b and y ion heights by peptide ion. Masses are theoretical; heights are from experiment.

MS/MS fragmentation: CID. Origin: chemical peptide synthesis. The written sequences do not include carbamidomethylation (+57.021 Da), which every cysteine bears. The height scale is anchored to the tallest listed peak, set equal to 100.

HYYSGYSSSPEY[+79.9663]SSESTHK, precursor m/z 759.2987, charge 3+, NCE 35
284.17 -> 1 y2
301.13 -> 9 b2
385.22 -> 1 y3
386.16 -> 2 b6^2+
429.67 -> 3 b7^2+
464.19 -> 3 b3
472.25 -> 6 y4
509.70 -> 3 y8^2+
551.22 -> 2 b4
565.23 -> 2 b10^2+
574.22 -> 2 y9^2+
601.29 -> 3 y5
608.25 -> 8 b5
622.75 -> 100 y10^2+
666.26 -> 11 y11^2+
688.33 -> 4 y6
709.78 -> 8 y12^2+
751.27 -> 3 b12^2+
771.31 -> 9 b6
775.36 -> 10 y7
834.82 -> 1 y14^2+
858.34 -> 10 b7
863.34 -> 5 y15^2+
906.85 -> 9 y16^2+
945.37 -> 7 b8
946.34 -> 2 b16^2+
988.38 -> 35 y17^2+
996.86 -> 2 b17^2+
1018.39 -> 9 y8
1032.41 -> 30 b9
1065.39 -> 4 b18^2+
1069.91 -> 14 y18^2+
1129.46 -> 2 b10
1147.43 -> 3 y9
1244.48 -> 22 y10
1258.50 -> 2 b11
1331.52 -> 2 y11
1418.55 -> 1 y12

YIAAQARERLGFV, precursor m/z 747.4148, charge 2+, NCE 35
265.15 -> 5 y2
277.15 -> 18 b2
348.19 -> 14 b3
419.23 -> 5 b4
474.27 -> 5 y8^2+
530.29 -> 32 b9^2+
538.30 -> 9 y9^2+
573.82 -> 14 y10^2+
586.83 -> 9 b10^2+
591.36 -> 50 y5
609.34 -> 18 y11^2+
615.34 -> 23 b11^2+
618.32 -> 9 b6
665.88 -> 14 y12^2+
688.88 -> 100 b12^2+
720.40 -> 36 y6
774.43 -> 14 b7
876.51 -> 9 y7
903.47 -> 32 b8
1059.57 -> 14 b9
1217.67 -> 5 y11

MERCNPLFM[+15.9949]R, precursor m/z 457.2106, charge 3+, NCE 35
175.12 -> 3 y1
235.12 -> 2 y3^2+
261.09 -> 3 b2
322.15 -> 6 y2
340.18 -> 43 y5^2+
346.14 -> 12 b5^2+
394.66 -> 28 b6^2+
397.20 -> 5 y6^2+
417.19 -> 2 b3
451.20 -> 20 b7^2+
469.22 -> 100 y3
524.74 -> 4 b8^2+
555.27 -> 13 y8^2+
577.22 -> 2 b4
582.31 -> 10 y4
598.26 -> 2 b9^2+
619.79 -> 12 y9^2+
679.36 -> 14 y5
691.27 -> 18 b5

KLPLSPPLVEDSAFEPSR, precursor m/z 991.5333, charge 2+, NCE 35
359.20 -> 8 y3
452.32 -> 2 b4
488.25 -> 3 y4
539.36 -> 7 b5
635.31 -> 3 y5
636.41 -> 2 b6
673.83 -> 3 y12^2+
674.38 -> 1 b13^2+
706.35 -> 3 y6
722.36 -> 100 y13^2+
747.91 -> 1 b14^2+
765.88 -> 14 y14^2+
793.38 -> 28 y7
822.42 -> 2 y15^2+
846.54 -> 2 b8
860.96 -> 1 b16^2+
870.94 -> 91 y16^2+
904.48 -> 1 b17^2+
908.41 -> 9 y8
927.49 -> 30 y17^2+
945.61 -> 5 b9
1037.45 -> 16 y9
1074.66 -> 3 b10
1136.52 -> 8 y10
1189.68 -> 15 b11
1249.61 -> 5 y11
1346.66 -> 17 y12
1347.75 -> 8 b13
1443.71 -> 94 y13
1494.82 -> 2 b14
1530.74 -> 20 y14
1623.86 -> 5 b15
1643.83 -> 3 y15
1740.88 -> 10 y16